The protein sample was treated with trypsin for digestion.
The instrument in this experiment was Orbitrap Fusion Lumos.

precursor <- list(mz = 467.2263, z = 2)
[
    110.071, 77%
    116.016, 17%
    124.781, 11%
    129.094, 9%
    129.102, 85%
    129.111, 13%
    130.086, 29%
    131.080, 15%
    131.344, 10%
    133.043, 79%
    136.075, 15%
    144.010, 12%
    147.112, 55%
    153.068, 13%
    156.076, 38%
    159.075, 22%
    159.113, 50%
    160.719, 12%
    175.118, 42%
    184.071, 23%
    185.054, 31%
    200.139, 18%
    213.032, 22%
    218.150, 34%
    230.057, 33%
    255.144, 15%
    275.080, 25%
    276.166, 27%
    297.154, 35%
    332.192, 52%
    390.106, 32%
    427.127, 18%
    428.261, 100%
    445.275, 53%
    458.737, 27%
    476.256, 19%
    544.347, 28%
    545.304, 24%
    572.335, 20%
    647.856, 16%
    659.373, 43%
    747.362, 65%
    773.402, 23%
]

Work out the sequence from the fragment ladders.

In neutral form, the 2+ precursor at m/z 467.2263 has a mass of 932.438 Da.

We read the y series from the C-terminus, starting from water plus a proton (19.018):
y1 147.112: +128.094 = K
y2 218.150: +71.038 = A
y3 332.192: +114.042 = N
y4 445.275: +113.083 = L/I
y5 544.347: +99.072 = V
y6 659.373: +115.026 = D
Final y -> MH+: 274.07 = possibly C(+57.02) + N

We read the b series from the N-terminus, starting from a proton (1.007):
b2 275.080: +274.073 = possibly C(+57.02) + N
b3 390.106: +115.026 = D

What the steps support is [gap 274.073]DVLNAK; they leave the rest open. Any L could be I.

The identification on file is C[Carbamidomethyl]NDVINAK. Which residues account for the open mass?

The gap of 274.073 is C[Carbamidomethyl]N, calculated 274.074.
Calculated mass 932.439 Da; observed 932.438 Da.

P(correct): 99%
Peak assignments: 129.10 (y1-H2O), 130.09 (y1-NH3), 133.04 (a1), 147.11 (y1), 200.14 (y2-H2O), 218.15 (y2), 275.08 (b2), 332.19 (y3), 390.11 (b3), 445.28 (y4), 544.35 (y5), 659.37 (y6)